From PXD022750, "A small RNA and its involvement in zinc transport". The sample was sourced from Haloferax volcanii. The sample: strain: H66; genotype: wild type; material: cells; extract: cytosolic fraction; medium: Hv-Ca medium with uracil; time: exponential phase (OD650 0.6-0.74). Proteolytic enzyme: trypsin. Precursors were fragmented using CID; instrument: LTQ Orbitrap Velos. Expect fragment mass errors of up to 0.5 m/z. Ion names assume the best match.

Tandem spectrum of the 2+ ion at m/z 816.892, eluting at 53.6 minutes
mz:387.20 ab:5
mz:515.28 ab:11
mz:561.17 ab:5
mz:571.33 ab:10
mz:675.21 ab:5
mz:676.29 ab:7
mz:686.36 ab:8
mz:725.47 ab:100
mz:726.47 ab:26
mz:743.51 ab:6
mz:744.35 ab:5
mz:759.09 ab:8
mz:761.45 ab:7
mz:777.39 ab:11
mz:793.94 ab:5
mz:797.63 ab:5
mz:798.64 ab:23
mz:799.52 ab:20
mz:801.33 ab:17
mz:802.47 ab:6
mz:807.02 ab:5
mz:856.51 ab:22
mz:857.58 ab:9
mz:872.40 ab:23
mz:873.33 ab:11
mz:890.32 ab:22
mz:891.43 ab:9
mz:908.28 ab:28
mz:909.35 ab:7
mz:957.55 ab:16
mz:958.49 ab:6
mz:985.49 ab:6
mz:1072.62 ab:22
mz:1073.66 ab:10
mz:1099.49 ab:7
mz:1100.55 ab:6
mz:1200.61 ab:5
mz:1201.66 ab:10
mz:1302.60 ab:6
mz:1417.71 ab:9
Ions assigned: y_3 +VLR = 387.20 | y_4 +Q = 515.28 | y_6 +PI = 725.47 | y_7 +M = 856.51 | y_8 +T = 957.55 | y_9 +D = 1072.62 | y_10 +E = 1201.66 | y_11 +T = 1302.60 | y_12 +D = 1417.71 | b_5 = 561.17 | b_6 +D = 676.29 | b_7 +T = 777.39 | b_8 +M = 908.28 | b_8-H2O = 890.32 | y_6 iso1 = 726.47 | y_7 iso1 = 857.58 | b_8-H2O iso1 = 891.43 | b_8 iso1 = 909.35 | y_8 iso1 = 958.49 | y_9 iso1 = 1073.66
Hits:
1) SQDTEDTMPIQVLR (90%)
Mods: none; Theoretical neutral mass: 1631.7825 Da; Intensity explained: 64%; Bonds covered: 9 of 13; Order taken from the database: S1-Q2, P9-I10, V12-R14